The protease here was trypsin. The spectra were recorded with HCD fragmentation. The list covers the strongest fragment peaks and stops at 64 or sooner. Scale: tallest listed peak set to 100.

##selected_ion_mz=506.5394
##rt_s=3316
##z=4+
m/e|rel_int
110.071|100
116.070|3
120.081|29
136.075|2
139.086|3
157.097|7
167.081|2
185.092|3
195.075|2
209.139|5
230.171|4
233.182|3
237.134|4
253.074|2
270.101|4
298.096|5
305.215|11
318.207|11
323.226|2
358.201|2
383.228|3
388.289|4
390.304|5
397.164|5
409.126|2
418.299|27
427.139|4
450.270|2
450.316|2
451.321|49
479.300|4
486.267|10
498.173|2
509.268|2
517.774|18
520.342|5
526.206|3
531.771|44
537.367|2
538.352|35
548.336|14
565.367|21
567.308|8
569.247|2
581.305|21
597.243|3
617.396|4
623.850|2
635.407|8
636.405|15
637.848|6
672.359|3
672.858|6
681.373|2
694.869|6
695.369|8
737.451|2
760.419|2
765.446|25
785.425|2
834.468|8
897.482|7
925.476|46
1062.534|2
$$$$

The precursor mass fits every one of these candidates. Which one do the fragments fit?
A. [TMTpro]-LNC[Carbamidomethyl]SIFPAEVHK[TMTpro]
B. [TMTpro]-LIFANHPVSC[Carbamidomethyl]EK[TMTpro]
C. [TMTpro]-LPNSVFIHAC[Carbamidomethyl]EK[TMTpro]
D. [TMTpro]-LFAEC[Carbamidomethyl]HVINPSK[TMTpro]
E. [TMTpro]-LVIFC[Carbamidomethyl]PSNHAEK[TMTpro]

(D)

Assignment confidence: 99%
Fragment assignments:
- y1, 451.32
- y2, 538.35
- y3, 635.41
- y3²⁺, 318.21
- b1, 418.30
- b2, 565.37
- b3, 636.41
- b4, 765.45
- b5, 925.48
- b6, 1062.53
- b6²⁺, 531.77
- b7²⁺, 581.31
- b8²⁺, 637.85
- b9²⁺, 694.87
- y2-H2O, 520.34
- y3-H2O, 617.40
- a1, 390.30
- a2, 537.37
- a4, 737.45
- a5, 897.48
- internal-PS-CO, 157.10
- internal-PS-H2O, 167.08
- internal-PS, 185.09
- internal-HV-CO, 209.14
- internal-HV, 237.13
- internal-C[Carbamidomethyl]H-CO, 270.10
- internal-C[Carbamidomethyl]H, 298.10
- internal-C[Carbamidomethyl]HV, 397.16
- internal-EC[Carbamidomethyl]H-H2O, 409.13
- internal-EC[Carbamidomethyl]H, 427.14
- internal-AEC[Carbamidomethyl]H, 498.17
- internal-EC[Carbamidomethyl]HV, 526.21
- imm. H, 110.07
- imm. F, 120.08
- cleaved tag, 305.22
- b9²⁺ isotope, 695.37